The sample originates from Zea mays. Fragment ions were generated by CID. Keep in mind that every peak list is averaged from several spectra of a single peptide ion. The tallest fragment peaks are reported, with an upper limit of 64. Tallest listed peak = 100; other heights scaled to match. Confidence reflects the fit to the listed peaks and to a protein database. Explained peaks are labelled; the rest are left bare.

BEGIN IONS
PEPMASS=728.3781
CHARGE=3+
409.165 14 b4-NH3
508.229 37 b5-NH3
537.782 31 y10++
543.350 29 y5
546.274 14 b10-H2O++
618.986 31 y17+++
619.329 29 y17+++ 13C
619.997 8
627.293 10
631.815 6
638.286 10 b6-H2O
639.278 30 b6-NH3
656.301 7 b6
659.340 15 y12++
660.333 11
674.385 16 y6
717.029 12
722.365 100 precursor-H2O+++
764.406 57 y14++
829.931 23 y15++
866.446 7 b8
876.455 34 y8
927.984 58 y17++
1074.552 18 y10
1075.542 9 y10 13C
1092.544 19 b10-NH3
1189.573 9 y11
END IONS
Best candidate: QAEPVMPLKDPTSDMAIIAR (prob. 90%)
Modified residues: none
Elemental formula: C94H159N25O30S2
Explained intensity: 93%
Stretches of unproven order: Q1-E3, P4-V5, P7-L8, P11-T12, S13-D14, A16-R20